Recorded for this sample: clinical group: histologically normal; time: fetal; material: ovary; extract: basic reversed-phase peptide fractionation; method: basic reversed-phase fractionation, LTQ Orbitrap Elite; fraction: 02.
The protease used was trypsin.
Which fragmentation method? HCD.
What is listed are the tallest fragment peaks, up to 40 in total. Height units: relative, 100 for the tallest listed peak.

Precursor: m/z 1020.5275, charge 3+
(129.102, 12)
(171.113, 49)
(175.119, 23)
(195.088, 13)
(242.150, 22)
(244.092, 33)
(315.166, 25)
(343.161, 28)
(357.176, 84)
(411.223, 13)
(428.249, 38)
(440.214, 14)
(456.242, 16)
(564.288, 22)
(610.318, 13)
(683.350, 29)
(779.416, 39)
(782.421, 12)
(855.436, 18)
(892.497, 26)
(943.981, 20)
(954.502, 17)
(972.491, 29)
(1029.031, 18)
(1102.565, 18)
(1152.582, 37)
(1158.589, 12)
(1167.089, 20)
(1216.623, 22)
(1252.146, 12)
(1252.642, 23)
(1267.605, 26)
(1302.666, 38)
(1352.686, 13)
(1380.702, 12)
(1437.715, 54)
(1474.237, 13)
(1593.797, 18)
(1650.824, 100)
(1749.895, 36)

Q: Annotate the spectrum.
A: 171.113 -> b2, 175.119 -> y1, 195.088 -> int GH, 242.150 -> b3, 244.092 -> int GAD, 343.161 -> int GADV, 357.176 -> b4, 428.249 -> a5, 456.242 -> b5, 564.288 -> y4, 610.318 -> b7-H2O, 779.416 -> y6, 892.497 -> y7, 943.981 -> y17(2+), 954.502 -> b20(2+), 972.491 -> y18(2+), 1029.031 -> y19(2+), 1102.565 -> y20(2+), 1152.582 -> y9, 1167.089 -> y21(2+), 1216.623 -> y22(2+), 1252.146 -> y23(2+), 1252.642 -> y23(2+) isotope, 1267.605 -> y10, 1302.666 -> y24(2+), 1380.702 -> y11, 1437.715 -> y12, 1593.797 -> y14, 1650.824 -> y15, 1749.895 -> y16

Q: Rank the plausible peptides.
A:
#1 LGADVTAVEFLGHVGGVGIDMEISKNFQR	99%

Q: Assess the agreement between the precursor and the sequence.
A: The error is +2.0 ppm relative to the theoretical m/z of 1020.5255.

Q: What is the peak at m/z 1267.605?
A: m/z 1267.605 is y10: the last 10 residues (DMEISKNFQR), charge 1+.